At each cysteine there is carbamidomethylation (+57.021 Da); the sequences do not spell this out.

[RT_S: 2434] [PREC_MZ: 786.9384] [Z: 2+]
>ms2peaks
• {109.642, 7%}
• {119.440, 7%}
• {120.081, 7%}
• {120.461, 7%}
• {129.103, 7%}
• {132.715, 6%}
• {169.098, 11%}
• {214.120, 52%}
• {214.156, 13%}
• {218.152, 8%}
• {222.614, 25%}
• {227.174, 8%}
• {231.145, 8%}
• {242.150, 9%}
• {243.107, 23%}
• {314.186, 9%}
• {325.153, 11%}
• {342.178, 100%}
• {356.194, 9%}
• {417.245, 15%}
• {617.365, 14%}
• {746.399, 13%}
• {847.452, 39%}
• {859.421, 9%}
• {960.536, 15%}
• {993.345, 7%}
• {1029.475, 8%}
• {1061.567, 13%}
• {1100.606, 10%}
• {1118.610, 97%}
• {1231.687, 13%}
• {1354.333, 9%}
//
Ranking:
- VNQIGTLTESIQAAK (99%)
Elemental formula: C67H117N19O24
Calculated mass: 1571.8519 Da
Mass error: +6.6 ppm
Protein match: Enolase (SMACR_00379, A0A8S8ZQ61)
Location: 348-362
Taxon: Sordaria macrospora
Measured neutral mass: 1571.862 Da
Assignments: 218.152 = y2+, 417.245 = y4+, 617.365 = y6+, 746.399 = y7+, 847.452 = y8+, 960.536 = y9+, 1061.567 = y10+, 1118.610 = y11+, 1231.687 = y12+, 214.120 = b2+, 342.178 = b3+, 129.103 = y1-H2O+, 1100.606 = y11-H2O+, 325.153 = b3-NH3+, 314.186 = a3+, 214.156 = internal QI-CO, 242.150 = internal QI, 243.107 = internal NQ, 356.194 = internal NQI

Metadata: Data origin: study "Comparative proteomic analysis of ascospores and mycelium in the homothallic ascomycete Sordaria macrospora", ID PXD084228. Species: Sordaria macrospora. The sample: genotype: wild type; medium: SWG medium. Digest: trypsin. The measurements used Q Exactive HF as the mass spectrometer and HCD for fragmentation.